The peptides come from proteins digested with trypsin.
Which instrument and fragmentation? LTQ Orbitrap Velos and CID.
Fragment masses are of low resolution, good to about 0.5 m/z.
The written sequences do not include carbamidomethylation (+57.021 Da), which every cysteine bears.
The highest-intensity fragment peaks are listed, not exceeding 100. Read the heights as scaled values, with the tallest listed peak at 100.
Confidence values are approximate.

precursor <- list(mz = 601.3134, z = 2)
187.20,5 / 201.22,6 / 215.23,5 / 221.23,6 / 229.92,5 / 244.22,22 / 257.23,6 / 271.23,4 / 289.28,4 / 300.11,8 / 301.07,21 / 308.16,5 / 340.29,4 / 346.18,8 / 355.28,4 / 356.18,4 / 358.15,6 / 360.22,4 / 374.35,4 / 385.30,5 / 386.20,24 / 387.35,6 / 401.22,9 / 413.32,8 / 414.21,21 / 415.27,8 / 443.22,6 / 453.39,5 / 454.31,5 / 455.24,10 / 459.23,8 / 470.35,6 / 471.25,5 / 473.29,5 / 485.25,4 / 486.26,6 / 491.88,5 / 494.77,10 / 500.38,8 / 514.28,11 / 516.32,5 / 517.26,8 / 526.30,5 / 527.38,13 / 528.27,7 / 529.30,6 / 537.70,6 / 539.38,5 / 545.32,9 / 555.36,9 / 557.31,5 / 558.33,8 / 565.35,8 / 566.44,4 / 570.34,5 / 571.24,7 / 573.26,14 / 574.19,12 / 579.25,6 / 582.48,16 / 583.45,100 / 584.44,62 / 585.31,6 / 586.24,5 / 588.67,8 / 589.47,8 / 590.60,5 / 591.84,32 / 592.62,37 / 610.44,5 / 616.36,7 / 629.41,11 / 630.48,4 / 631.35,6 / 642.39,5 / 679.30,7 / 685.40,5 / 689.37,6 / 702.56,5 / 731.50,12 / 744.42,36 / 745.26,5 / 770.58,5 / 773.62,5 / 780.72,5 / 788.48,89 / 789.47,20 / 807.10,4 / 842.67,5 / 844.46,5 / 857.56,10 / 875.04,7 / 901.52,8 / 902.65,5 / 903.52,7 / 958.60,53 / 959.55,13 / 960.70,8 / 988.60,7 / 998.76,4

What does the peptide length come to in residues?
Peptide length = 12 residues.

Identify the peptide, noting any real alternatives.
GWGIGDVEVAAK
Probability correct: 99%

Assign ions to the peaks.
{"788.48": "y8+", "958.60": "y10+", "592.62": "parent-H2O++", "244.22": "b2+", "414.21": "b4+", "301.07": "b3+", "789.47": "y8+ isotope", "959.55": "y10+ isotope", "731.50": "y7+", "517.26": "y5+", "415.27": "b4+ isotope", "500.38": "y5-NH3+", "901.52": "y9+", "616.36": "y6+", "201.22": "y2-NH3+", "902.65": "y9+ isotope", "685.40": "b7+", "271.23": "y3-H2O+", "289.28": "y3+"}

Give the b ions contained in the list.
b2, b3, b4 and b7.